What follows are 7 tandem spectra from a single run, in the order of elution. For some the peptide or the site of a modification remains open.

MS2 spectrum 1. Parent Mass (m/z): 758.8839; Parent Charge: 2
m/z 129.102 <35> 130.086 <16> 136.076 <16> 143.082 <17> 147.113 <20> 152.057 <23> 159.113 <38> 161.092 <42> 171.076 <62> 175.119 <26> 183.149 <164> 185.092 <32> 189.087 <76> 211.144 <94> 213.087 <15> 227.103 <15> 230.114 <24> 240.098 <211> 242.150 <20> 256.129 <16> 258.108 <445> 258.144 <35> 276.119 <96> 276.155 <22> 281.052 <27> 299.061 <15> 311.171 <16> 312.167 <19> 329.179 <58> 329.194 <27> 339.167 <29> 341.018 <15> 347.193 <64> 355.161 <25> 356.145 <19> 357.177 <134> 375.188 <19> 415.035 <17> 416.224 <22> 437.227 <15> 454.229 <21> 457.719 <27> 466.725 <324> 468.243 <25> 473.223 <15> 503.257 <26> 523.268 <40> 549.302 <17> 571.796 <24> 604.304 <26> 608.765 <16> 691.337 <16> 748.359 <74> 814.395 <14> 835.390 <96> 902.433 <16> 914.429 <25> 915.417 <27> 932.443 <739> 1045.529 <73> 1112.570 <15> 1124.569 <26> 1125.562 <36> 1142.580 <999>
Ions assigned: 175.119 y1, 329.194 y3, 416.224 y4, 503.257 y5, 604.304 y6, 691.337 y7, 748.359 y8, 835.390 y9, 932.443 y10, 466.725 y10 2+, 1045.529 y11, 523.268 y11 2+, 1142.580 y12, 571.796 y12 2+, 189.087 b2, 276.119 b3, 375.188 b4, 312.167 y3-NH3, 914.429 y10-H2O, 915.417 y10-NH3, 457.719 y10-H2O 2+, 1124.569 y12-H2O, 1125.562 y12-NH3, 171.076 b2-H2O, 258.108 b3-H2O, 357.177 b4-H2O, 454.229 b5-H2O, 161.092 a2, 347.193 a4, 183.149 internal PL-CO, 185.092 internal PS, 211.144 internal PL
Candidates, best first:
  TSSVPLPSGSTSSPGR [firm, 99%]

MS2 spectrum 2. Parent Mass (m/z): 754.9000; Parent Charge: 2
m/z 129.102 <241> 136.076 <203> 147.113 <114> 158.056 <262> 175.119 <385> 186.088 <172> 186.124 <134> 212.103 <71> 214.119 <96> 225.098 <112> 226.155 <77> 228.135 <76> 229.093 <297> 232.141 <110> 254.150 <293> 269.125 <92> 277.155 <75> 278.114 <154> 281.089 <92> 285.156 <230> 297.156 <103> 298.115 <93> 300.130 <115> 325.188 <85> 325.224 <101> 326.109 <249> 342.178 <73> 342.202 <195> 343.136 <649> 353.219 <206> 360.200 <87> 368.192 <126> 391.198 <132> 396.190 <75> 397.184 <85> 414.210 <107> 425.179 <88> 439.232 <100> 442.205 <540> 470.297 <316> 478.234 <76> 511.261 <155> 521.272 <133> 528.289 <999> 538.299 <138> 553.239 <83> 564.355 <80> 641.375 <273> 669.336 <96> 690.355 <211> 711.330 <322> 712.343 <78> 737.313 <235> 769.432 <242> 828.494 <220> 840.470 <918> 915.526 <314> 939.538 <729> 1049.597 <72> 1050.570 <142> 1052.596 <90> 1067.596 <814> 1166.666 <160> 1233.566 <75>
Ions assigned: 175.119 y1, 232.141 y2, 360.200 y3, 528.289 y5, 641.375 y6, 769.432 y7, 840.470 y8, 939.538 y9, 1067.596 y10, 1166.666 y11, 158.056 b1, 229.093 b2, 343.136 b3, 442.205 b4, 669.336 b6, 414.210 y4-NH3, 511.261 y5-NH3, 1050.570 y10-NH3, 326.109 b3-NH3, 425.179 b4-NH3, 553.239 b5-NH3, 186.088 internal AN, 186.124 internal NV-CO, 214.119 internal NV, 228.135 internal VQ, 285.156 internal ANV, 297.156 internal PAQ, 342.178 internal NVQ
Candidates, best first:
  (carb)-NANVQVAQLPAQGR [firm, 99%]

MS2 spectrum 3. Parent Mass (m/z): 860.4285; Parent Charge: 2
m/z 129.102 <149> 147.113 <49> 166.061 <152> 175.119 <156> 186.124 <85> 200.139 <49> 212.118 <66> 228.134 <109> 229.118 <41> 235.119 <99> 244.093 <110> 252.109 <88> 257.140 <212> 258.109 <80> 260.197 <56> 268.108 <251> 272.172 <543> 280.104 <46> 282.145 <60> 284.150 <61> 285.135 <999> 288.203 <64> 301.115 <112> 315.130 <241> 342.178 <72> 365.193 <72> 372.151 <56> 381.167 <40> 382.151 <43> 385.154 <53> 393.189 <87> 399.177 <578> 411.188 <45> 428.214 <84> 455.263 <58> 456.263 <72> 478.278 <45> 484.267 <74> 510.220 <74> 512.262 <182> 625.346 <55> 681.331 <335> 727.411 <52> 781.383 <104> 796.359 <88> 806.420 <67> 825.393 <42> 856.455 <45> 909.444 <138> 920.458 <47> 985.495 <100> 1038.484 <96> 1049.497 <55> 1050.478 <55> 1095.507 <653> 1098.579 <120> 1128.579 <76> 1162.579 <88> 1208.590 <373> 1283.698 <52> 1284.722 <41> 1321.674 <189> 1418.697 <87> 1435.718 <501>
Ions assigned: 175.119 y1, 681.331 y5, 796.359 y6, 909.444 y7, 1038.484 y8, 1095.507 y9, 1208.590 y10, 1321.674 y11, 1435.718 y12, 285.135 b2, 399.177 b3, 512.262 b4, 625.346 b5, 1418.697 y12-NH3, 381.167 b3-H2O, 382.151 b3-NH3, 257.140 a2, 484.267 a4, 200.139 internal NL-CO, 228.134 internal NL, 229.118 internal ID, 244.093 internal DQ, 252.109 internal HN, 365.193 internal HNL, 372.151 internal DQQ, 478.278 internal HNLL
Candidates, best first:
  FHNLLGEIDQQYSR [firm, 99%]

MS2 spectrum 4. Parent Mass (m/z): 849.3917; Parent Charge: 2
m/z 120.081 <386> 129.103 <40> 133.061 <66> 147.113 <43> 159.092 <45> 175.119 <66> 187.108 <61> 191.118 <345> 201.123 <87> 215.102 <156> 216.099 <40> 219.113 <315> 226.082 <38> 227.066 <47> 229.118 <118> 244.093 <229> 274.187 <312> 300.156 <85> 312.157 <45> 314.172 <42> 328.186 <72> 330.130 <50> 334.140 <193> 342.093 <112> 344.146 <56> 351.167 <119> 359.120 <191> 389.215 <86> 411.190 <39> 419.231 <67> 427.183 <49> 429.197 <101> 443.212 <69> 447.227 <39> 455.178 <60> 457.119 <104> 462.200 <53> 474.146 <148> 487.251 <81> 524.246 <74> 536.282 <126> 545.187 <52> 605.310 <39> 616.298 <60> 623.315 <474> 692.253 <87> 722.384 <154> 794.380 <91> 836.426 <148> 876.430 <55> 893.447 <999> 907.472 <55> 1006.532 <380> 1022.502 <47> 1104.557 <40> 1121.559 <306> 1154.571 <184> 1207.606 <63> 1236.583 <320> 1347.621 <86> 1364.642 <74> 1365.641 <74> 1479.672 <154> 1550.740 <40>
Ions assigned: 274.187 y2, 389.215 y3, 536.282 y4, 623.315 y5, 722.384 y6, 836.426 y7, 893.447 y8, 447.227 y8 2+, 1006.532 y9, 1121.559 y10, 1236.583 y11, 1364.642 y12, 1479.672 y13, 219.113 b2, 334.140 b3, 462.200 b4, 692.253 b6, 605.310 y5-H2O, 1347.621 y12-NH3, 191.118 a2, 187.108 internal VS, 201.123 internal DI-CO, 216.099 internal DQ-CO, 229.118 internal DI, 244.093 internal DQ, 344.146 internal DDI, 359.120 internal DQD, 474.146 internal DQDD, 120.081 F immonium, 1365.641 y12 M+1
Candidates, best first:
  FADQDDIGNVSFDRV [firm, 99%]

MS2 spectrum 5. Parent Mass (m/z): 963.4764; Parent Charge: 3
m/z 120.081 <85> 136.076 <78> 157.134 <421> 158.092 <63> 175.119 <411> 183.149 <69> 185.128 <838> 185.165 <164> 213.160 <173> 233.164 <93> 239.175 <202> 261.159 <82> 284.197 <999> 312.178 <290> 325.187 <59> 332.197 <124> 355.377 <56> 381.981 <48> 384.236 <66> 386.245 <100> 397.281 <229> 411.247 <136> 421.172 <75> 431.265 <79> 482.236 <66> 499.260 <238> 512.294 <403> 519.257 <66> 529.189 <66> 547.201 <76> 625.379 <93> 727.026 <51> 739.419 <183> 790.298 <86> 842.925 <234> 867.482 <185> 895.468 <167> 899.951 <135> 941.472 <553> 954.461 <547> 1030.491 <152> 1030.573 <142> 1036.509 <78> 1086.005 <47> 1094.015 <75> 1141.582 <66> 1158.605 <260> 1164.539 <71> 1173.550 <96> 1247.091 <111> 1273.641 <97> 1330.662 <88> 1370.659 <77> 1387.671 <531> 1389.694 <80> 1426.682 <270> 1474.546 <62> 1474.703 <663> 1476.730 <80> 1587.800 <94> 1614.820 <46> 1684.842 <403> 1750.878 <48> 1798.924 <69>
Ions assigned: 175.119 y1, 312.178 y2, 411.247 y3, 512.294 y4, 625.379 y5, 739.419 y6, 867.482 y7, 1158.605 y9, 1273.641 y10, 1330.662 y11, 1387.671 y12, 1474.703 y13, 1587.800 y14, 1684.842 y15, 842.925 y15 2+, 899.951 y16 2+, 1094.015 y20 2+, 185.128 b2, 284.197 b3, 397.281 b4, 158.092 y1-NH3, 1141.582 y9-NH3, 1370.659 y12-NH3, 1164.539 y22-NH3 2+, 157.134 a2, 185.165 internal LV-CO, 213.160 internal LV, 233.164 internal LF-CO, 261.159 internal LF, 325.187 internal NPL, 421.172 internal FGTD, 519.257 internal YQNI, 120.081 F immonium, 136.076 Y immonium
Candidates, best first:
  ALVLFGTDGTDNPLSGGDQYQNITVHR [firm, 99%]

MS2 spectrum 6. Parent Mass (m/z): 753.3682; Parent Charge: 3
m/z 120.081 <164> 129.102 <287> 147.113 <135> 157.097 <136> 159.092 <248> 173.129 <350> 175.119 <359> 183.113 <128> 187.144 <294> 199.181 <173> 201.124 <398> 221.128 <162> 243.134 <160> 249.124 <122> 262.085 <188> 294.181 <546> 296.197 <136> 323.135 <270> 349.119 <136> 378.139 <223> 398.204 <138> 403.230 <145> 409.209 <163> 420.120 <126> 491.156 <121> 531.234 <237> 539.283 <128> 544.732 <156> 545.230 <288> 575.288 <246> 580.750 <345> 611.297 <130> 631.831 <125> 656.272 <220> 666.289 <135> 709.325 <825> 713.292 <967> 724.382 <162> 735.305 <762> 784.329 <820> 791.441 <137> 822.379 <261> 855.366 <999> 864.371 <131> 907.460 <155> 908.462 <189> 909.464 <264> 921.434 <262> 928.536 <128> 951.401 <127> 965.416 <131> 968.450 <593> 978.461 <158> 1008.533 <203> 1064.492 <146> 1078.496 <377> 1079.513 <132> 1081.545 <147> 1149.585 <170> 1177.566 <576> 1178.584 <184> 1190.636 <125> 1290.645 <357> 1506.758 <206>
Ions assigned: 147.113 y1, 294.181 y2, 409.209 y3, 656.272 y5, 713.292 y6, 784.329 y7, 855.366 y8, 968.450 y9, 201.124 b2, 1078.496 b9, 1177.566 b10, 1290.645 b11, 129.102 y1-H2O, 183.113 b2-H2O, 296.197 b3-H2O, 531.234 b9-NH3 2+, 173.129 a2, 420.120 internal GSC(cam)D, 539.283 internal PNN(deam)VL, 120.081 F immonium, 159.092 W immonium
Candidates, best first:
  LSLDWHPNN(deam)VLLAAGSC(cam)DFK [fair, 70%]
  LSLDWHPN(deam)NVLLAAGSC(cam)DFK [speculative, 30%]

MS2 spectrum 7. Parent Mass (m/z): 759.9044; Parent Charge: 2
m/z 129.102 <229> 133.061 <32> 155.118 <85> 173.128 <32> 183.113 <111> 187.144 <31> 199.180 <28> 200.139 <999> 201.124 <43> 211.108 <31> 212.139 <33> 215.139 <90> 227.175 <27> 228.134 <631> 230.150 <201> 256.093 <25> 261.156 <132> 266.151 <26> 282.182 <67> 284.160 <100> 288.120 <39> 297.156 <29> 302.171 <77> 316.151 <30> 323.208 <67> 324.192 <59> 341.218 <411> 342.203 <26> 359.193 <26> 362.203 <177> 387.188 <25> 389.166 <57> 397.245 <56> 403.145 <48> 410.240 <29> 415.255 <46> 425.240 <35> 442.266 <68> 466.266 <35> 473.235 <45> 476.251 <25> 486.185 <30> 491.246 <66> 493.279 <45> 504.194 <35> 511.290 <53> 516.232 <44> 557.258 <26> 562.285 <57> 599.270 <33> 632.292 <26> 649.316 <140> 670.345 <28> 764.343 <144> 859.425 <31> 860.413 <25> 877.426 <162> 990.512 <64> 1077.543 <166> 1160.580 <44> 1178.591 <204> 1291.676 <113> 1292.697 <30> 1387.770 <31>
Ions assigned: 133.061 y1, 261.156 y2, 362.203 y3, 491.246 y4, 562.285 y5, 649.316 y6, 764.343 y7, 877.426 y8, 990.512 y9, 1077.543 y10, 1178.591 y11, 1291.676 y12, 228.134 b2, 341.218 b3, 442.266 b4, 473.235 y4-H2O, 632.292 y6-NH3, 1160.580 y11-H2O, 211.108 b2-NH3, 323.208 b3-H2O, 324.192 b3-NH3, 425.240 b4-NH3, 511.290 b5-H2O, 200.139 a2, 173.128 internal SI-CO, 183.113 internal SI-H2O, 187.144 internal LT-CO, 199.180 internal LL-CO, 201.124 internal SI, 212.139 internal TK-H2O, 215.139 internal LT, 227.175 internal LL, 230.150 internal TK, 284.160 internal LTS-H2O, 288.120 internal SAE, 302.171 internal LTS, 316.151 internal LDS, 342.203 internal ILD, 359.193 internal ETK, 387.188 internal LDSA, 389.166 internal SAET, 403.145 internal DSAE, 415.255 internal LLTS
Candidates, best first:
  NLLTSILDSAETKN [firm, 99%]

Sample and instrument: Sample origin: Homo sapiens. The sample: clinical group: histologically normal; time: adult; material: monocytes; extract: basic reversed-phase peptide fractionation; method: basic reversed-phase fractionation, LTQ Orbitrap Elite; fraction: 17. The technique used to fragment the peptides was HCD.